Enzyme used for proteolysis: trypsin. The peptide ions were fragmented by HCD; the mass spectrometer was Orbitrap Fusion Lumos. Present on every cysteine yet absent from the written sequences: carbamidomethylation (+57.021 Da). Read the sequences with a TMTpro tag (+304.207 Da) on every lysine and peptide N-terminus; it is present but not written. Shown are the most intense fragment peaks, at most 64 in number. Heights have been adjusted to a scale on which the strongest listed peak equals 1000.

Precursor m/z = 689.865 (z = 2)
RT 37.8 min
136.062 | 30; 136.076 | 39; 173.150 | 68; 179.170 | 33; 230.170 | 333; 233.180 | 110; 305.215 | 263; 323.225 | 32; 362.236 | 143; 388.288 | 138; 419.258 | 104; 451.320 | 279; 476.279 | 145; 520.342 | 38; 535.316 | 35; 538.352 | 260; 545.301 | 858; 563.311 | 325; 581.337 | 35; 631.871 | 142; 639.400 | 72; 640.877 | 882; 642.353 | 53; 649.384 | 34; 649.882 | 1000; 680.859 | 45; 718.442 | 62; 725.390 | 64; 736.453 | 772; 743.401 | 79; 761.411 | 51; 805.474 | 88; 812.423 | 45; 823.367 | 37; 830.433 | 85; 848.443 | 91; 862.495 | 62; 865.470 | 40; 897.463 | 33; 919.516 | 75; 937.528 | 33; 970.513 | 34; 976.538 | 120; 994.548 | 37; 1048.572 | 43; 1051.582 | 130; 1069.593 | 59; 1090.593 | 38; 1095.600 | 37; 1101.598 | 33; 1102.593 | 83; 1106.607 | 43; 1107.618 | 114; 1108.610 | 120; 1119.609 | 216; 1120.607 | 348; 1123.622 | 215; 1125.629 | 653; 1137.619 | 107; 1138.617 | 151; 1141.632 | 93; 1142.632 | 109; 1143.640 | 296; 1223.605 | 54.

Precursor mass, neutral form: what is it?
1377.715 Da. Working: subtract the proton mass 1.00728 from the m/z, then multiply by 2.

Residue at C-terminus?
Lysine, K.

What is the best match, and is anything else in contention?
GGGS[Phospho]PTSK
Reliability: confident, 99%

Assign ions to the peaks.
305.215 → intact tag
362.236 → b1
419.258 → b2
451.320 → y1
476.279 → b3
520.342 → y2-H2O
538.352 → y2
545.301 → b4-H3PO4
639.400 → y3
640.877 → precursor-H3PO4++
642.353 → b5-H3PO4
680.859 → precursor-H2O++
718.442 → y4-H2O
736.453 → y4
743.401 → b6-H3PO4
805.474 → y5-H3PO4
823.367 → b6-H2O
830.433 → b7-H3PO4
862.495 → y6-H3PO4
919.516 → y7-H3PO4

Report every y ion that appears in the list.
y1, y2, y3 and y4.

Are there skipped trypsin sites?
No missed sites.